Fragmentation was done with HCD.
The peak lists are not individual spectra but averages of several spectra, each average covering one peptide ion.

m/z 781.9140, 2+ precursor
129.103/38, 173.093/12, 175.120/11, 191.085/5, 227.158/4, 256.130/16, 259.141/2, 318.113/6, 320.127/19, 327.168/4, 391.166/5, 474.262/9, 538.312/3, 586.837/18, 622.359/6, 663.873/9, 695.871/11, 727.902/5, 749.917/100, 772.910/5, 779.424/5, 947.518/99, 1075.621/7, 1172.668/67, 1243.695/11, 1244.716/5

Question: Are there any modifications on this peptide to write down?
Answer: Yes, namely oxidation on M3.

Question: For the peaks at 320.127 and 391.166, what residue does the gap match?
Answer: The distance between the peaks is 71.039, which fits the residue mass of alanine (A), 71.037.

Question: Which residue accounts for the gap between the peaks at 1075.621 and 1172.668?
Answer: The gap comes to 97.047. The residue that fits is proline (P), residue mass 97.053.

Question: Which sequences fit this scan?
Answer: TAM[Oxidation]APKPATTTTVTR (0.99)

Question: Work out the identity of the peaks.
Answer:
173.093 → b2
175.120 → y1
256.130 → b3-CH4SO
259.141 → y2-NH3
320.127 → b3
327.168 → b4-CH4SO
391.166 → b4
474.262 → y9^2
538.312 → y10^2
586.837 → y11^2
622.359 → y12^2
663.873 → y13-CH4SO^2
695.871 → y13^2
749.917 → precursor-CH4SO^2
772.910 → precursor-H2O^2
779.424 → y7
947.518 → y9
1075.621 → y10
1172.668 → y11
1243.695 → y12
1244.716 → y12 iso1

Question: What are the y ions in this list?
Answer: y1, y7, y9, y10, y11, y12 and y13.